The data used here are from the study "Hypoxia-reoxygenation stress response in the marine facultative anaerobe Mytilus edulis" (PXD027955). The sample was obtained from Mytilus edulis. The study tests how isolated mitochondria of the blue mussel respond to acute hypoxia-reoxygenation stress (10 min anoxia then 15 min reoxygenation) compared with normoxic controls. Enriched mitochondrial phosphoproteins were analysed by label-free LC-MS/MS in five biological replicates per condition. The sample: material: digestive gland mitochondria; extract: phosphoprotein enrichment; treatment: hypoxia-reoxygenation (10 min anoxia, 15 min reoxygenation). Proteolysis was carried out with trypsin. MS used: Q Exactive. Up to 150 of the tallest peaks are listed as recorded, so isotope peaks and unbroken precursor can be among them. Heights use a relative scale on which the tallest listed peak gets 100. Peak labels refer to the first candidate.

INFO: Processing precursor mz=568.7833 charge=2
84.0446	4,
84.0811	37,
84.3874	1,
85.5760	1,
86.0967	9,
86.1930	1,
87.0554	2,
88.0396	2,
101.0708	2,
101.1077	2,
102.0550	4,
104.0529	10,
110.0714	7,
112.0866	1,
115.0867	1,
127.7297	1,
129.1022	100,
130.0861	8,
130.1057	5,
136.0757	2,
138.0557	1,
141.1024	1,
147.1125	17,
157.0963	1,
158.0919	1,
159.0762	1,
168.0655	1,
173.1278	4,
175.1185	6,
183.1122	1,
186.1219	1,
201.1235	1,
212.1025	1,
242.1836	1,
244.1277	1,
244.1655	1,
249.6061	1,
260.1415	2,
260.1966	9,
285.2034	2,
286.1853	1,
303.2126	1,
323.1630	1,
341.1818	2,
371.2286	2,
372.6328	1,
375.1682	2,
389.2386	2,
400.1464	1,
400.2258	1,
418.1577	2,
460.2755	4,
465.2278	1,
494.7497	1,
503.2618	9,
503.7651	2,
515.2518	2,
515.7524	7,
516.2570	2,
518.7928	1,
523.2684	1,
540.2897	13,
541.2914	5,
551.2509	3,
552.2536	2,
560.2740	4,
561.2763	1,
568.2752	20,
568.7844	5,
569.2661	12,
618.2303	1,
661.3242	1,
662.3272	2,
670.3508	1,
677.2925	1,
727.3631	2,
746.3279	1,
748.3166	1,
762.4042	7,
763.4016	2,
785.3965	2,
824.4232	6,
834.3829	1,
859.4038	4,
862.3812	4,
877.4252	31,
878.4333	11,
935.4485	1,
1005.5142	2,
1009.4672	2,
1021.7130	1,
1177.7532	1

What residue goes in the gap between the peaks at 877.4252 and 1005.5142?
Taking the difference yields 128.0890, in agreement with lysine (K), residue mass 128.0950.

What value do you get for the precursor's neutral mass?
A neutral mass of 1135.552 Da follows from (m/z − 1.00728) × 2.

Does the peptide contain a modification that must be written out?
No, nothing to report.

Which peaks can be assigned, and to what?
m/z 147.1125: y1 +K
m/z 260.1966: y2 +L
m/z 389.2386: y3 +E
m/z 460.2755: y4 +A
m/z 762.4042: y7 +SNT
m/z 877.4252: y8 +D
m/z 1005.5142: y9 +K
m/z 503.2618: y9++
m/z 260.1415: b2 +MK
m/z 375.1682: b3 +D
m/z 677.2925: b6 +SNT
m/z 129.1022: y1-H2O
m/z 130.0861: y1-NH3
m/z 242.1836: y2-H2O
m/z 371.2286: y3-H2O
m/z 859.4038: y8-H2O
m/z 494.7497: y9-NH3++
m/z 560.2740: precursor-NH3++
m/z 568.7844: precursor++
m/z 418.1577: internal-DSNT
m/z 84.0446: E-H2O immonium
m/z 84.0811: K-NH3 immonium
m/z 86.0967: L/I immonium
m/z 87.0554: N immonium
m/z 88.0396: D immonium
m/z 101.1077: K immonium
m/z 102.0550: E immonium
m/z 104.0529: M immonium
m/z 130.1057: y1-H2O iso1
m/z 503.7651: y9++ iso1
m/z 763.4016: y7 iso1
m/z 878.4333: y8 iso1

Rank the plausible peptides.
{"MKDSNTAELK": 0.99}